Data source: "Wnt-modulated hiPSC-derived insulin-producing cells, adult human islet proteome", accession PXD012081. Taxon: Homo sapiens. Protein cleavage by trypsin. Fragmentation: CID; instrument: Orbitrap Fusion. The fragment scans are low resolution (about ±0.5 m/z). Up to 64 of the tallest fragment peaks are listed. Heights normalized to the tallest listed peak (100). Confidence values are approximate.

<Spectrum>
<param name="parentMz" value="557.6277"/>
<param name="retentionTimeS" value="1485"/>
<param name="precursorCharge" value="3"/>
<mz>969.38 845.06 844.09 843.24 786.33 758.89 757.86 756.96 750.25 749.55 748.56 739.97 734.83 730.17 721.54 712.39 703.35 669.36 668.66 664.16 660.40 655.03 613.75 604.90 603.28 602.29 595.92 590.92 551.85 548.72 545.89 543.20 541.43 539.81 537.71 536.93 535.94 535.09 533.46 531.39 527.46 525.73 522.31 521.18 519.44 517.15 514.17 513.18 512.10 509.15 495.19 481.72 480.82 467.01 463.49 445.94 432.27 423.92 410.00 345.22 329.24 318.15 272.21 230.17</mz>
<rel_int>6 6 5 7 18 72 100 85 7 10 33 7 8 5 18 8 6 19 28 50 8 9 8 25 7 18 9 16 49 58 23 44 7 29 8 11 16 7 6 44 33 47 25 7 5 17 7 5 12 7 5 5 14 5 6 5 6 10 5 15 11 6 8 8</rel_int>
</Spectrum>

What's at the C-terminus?
Arginine [R].

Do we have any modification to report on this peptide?
Yes, it bears a TMT 6/10/11-plex tag on the N-terminus, a TMT 6/10/11-plex tag on K2 and carbamidomethylation on C9.

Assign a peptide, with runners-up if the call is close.
* [TMT6plex]-DK[TMT6plex]GSNTFQC[Carbamidomethyl]R, probability 99%

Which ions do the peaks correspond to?
318.15 y2-17 | 345.22 b1 | 423.92 b4^2 | 480.82 b5^2 | 522.31 b6-18^2 | 531.39 b6^2 | 551.85 p-18^3 | 595.92 b7-18^2 | 604.90 b7^2 | 655.03 y9-18^2 | 664.16 y9^2 | 669.36 b8^2 | 969.38 y8

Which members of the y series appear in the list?
y8 and y9.

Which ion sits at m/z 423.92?
m/z: 423.92 | Ion: b4^2 | Description: the first 4 residues (DKGS), charge 2+

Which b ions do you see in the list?
b1, b4, b5, b6, b7 and b8.